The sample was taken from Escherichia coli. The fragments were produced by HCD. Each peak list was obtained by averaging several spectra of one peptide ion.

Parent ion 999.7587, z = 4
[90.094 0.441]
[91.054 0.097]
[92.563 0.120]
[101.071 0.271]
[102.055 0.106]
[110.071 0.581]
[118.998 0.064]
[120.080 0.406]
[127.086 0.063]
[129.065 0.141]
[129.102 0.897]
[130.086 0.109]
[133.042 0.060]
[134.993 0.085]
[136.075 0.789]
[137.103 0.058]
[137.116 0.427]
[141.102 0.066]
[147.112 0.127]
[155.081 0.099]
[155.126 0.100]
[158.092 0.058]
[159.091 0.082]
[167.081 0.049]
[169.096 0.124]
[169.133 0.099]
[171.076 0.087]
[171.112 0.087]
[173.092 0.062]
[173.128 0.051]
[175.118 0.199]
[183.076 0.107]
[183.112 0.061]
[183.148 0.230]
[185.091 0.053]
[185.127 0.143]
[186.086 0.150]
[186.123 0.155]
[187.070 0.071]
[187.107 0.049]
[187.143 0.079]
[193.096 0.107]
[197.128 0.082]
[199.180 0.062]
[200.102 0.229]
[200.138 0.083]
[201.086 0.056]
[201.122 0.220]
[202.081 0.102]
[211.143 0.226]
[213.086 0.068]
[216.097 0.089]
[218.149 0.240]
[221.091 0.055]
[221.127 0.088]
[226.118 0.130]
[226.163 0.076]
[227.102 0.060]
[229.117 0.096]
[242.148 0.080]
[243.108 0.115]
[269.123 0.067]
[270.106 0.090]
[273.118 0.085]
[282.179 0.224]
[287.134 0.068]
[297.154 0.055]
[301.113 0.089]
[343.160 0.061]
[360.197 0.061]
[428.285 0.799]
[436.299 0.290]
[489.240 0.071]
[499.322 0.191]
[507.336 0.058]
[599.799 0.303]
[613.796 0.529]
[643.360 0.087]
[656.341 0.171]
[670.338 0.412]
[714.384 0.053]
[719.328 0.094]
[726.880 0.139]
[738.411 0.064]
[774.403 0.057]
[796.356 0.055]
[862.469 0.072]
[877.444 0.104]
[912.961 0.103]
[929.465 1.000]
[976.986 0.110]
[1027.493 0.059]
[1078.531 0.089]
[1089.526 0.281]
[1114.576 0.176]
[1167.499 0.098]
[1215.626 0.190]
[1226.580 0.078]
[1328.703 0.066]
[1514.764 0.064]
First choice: AQSLASRYPDHLIIGSDQVCVLDGEITGKPLTEENAR (confident, 99%)
Modifications: none
Monoisotopic mass: 3995.0058 Da
Share of listed intensity explained: 41%
Bond coverage: 19 of 36
Source protein: 7-methyl-GTP pyrophosphatase (yceF, P0A729)
Position in protein: 53-89
Taxon: Escherichia coli
What each peak is: y8 at 929.47 | imm(Y) at 136.08 | imm(H) at 110.07 | b11(2+) at 613.80 | b12(2+) at 670.34 | y11-NH3(2+) at 599.80 | b10 at 1089.53 | imm(Q) at 101.07 | b2 at 200.10 | y1 at 175.12 | y11 at 1215.63 | y10 at 1114.58 | y12-NH3(2+) at 656.34 | b13(2+) at 726.88 | b18(2+) at 976.99 | b2-NH3 at 183.08 | imm(E) at 102.06 | b8 at 877.44 | b17(2+) at 912.96 | y6 at 719.33 | b3-NH3 at 270.11 | b11 at 1226.58 | y4 at 489.24 | b3 at 287.13 | b3-H2O at 269.12 | y12 at 1328.70 | y14 at 1514.76 | int(DQV) at 343.16 | y3 at 360.20 | y1-NH3 at 158.09 | b7 at 714.38